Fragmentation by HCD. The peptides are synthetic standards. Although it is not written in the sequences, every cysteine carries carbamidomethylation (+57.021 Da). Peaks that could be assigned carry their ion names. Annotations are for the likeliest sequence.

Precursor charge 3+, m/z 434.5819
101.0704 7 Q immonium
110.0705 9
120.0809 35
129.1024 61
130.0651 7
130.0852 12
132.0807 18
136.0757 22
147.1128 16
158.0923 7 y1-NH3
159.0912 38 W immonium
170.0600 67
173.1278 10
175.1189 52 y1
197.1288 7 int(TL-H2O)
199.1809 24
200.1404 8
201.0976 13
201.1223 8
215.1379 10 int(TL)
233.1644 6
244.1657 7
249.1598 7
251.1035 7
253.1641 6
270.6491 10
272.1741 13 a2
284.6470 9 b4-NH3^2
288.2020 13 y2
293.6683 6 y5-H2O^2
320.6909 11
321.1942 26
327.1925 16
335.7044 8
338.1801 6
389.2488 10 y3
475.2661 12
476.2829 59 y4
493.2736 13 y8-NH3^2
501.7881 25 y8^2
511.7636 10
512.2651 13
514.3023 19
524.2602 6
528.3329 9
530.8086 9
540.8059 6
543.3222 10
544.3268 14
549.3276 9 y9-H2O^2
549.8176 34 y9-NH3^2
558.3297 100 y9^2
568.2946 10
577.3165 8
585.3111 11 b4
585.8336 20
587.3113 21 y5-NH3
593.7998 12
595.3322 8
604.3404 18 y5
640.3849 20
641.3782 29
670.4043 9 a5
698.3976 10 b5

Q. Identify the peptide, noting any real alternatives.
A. {"WLREIQSTLR": "99%"}